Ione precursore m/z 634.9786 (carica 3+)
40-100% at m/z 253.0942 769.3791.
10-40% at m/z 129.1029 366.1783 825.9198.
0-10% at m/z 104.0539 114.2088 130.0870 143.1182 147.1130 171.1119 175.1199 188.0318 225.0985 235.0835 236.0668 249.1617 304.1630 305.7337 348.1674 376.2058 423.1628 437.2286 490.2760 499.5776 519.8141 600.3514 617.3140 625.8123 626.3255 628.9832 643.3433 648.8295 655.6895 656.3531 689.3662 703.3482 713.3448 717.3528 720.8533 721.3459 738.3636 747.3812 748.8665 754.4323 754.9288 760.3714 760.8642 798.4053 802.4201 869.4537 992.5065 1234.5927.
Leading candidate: DHIPTYKAADRMAEER (highly likely)
Molecular formula: C80H127N25O27S
Theoretical neutral mass: 1901.9054 Da
Error: +4.5 ppm
Backbone bonds with an ion: 5 of 15
Protein: Leucine dehydrogenase (DEACI_2530, A0A8S0WGR4)
Position in protein: 327-342
Protein's organism: Acididesulfobacillus acetoxydans
Stretches of unproven order: D1-H2, T5-E14
What each peak is: 769.3791 [y13++], 253.0942 [b2], 366.1783 [b3], 825.9198 [y14++], 760.8642 [y13-NH3++], 175.1199 [y1], 304.1630 [y2], 225.0985 [a2], 760.3714 [y13-H2O++], 348.1674 [b3-H2O], 720.8533 [y12++], 235.0835 [b2-H2O], 104.0539 [imm M]

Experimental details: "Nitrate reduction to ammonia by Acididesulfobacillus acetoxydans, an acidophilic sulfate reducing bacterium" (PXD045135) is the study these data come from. The specimen is from Acididesulfobacillus acetoxydans. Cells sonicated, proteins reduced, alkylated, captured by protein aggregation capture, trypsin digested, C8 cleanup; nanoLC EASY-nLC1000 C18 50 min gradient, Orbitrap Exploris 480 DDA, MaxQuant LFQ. Experimental condition: strain: DSM 29876; material: cells; medium: anoxic basal medium with glycerol and yeast extract; time: mid-exponential phase; treatment: sulfate as electron acceptor (20 mM sulfate). The proteins had been digested by trypsin. Recorded with HCD fragmentation (instrument: Orbitrap Exploris 480).